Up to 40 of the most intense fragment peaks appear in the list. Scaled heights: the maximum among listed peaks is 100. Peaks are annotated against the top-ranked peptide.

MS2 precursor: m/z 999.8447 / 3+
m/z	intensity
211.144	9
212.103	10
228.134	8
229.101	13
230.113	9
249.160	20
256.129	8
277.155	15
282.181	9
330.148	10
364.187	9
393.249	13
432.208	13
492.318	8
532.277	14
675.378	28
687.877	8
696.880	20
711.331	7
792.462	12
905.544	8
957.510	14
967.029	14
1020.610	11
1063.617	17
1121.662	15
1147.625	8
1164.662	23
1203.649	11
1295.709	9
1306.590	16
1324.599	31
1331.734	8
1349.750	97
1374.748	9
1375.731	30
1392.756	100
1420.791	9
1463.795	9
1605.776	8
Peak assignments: 393.249 -> y3 +FVK, 492.318 -> y4 +V, 792.462 -> y6 +EK(+43.01), 905.544 -> y7 +I, 1063.617 -> y9 +GT, 1164.662 -> y10 +T, 1295.709 -> y11 +M, 1392.756 -> y12 +P, 696.880 -> y12(2+), 1463.795 -> y13 +A, 277.155 -> b2 +YL, 364.187 -> b3 +S, 1324.599 -> b13, 1605.776 -> b16 +PLA, 1147.625 -> y10-17, 1374.748 -> y12-18, 1375.731 -> y12-17, 687.877 -> y12-18(2+), 532.277 -> b5-18, 1306.590 -> b13-18, 249.160 -> a2, 211.144 -> int. PL, 212.103 -> int. GGP, 229.101 -> int. PM, 230.113 -> int. TQ, 282.181 -> int. PLA, 330.148 -> int. PMT
Candidate: YLSSVSSQETQGGPLAPMTGTIEK(+43.01)VFVK, uncertain, 40%; or other, uncertain, 60%

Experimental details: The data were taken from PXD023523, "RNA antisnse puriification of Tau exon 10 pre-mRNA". The sample was obtained from Homo sapiens. Conditions of this sample: strain: SH-SY5Y; material: cells; genotype: stably expressing Tau minigene; treatment: Tau minigene pre-mRNA probe pull-down; extract: RNA antisense purification after UV crosslinking. Digestion of the proteins employed trypsin. MS instrument: Q Exactive HF | fragmentation: HCD.